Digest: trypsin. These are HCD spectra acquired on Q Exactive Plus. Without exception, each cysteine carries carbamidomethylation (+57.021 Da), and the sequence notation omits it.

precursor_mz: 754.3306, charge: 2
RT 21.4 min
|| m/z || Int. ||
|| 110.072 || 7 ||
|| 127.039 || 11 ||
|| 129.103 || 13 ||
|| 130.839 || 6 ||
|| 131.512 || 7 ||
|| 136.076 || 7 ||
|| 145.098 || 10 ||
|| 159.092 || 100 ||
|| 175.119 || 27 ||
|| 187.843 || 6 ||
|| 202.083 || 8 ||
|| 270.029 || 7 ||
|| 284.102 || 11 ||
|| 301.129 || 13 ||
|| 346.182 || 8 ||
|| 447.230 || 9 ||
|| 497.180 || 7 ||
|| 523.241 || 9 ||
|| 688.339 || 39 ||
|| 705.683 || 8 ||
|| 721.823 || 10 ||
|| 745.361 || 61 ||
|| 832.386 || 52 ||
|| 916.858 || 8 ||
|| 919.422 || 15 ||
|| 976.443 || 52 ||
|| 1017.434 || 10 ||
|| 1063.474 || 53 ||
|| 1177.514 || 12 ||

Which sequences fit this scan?
  GSWNSGSSGPGSTGNR: 0.99

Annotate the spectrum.
imm W at 159.092 | y1 at 175.119 | internal NS at 202.083 | internal WN at 301.129 | y3 at 346.182 | y4 at 447.230 | y12-H2O^2+ at 523.241 | y7 at 688.339 | y8 at 745.361 | y9 at 832.386 | y10 at 919.422 | y11 at 976.443 | y12 at 1063.474 | y13 at 1177.514